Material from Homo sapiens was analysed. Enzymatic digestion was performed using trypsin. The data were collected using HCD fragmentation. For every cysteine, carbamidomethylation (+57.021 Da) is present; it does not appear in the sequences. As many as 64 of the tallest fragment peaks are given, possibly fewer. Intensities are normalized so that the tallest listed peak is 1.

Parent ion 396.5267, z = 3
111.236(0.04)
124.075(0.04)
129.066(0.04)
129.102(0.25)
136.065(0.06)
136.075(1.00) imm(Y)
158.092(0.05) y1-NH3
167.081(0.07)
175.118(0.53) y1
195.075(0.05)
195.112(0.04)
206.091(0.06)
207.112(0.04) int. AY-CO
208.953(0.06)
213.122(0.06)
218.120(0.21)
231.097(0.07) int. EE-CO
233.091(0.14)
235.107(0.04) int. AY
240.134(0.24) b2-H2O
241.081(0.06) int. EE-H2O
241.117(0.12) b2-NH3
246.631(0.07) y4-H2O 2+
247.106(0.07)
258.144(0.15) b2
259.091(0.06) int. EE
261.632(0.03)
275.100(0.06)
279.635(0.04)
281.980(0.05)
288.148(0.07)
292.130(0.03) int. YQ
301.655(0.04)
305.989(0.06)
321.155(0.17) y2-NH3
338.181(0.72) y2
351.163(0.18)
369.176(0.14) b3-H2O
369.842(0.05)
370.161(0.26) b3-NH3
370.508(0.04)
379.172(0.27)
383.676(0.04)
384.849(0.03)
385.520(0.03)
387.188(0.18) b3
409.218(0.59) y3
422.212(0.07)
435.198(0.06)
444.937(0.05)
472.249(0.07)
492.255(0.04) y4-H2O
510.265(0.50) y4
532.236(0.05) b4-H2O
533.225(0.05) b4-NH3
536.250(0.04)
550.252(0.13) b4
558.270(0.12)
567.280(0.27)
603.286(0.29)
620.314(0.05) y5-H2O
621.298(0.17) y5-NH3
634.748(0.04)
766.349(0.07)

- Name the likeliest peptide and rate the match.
  KEEYQTAYR (0.99)

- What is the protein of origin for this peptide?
  Intraflagellar transport protein 140 homolog (IFT140, Q96RY7), residues 1389 to 1397.

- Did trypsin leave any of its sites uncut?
  1 in total, after K1.

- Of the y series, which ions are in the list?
  y1, y2, y3 and y4.

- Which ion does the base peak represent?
  m/z 136.075, ion imm(Y), the immonium ion of tyrosine.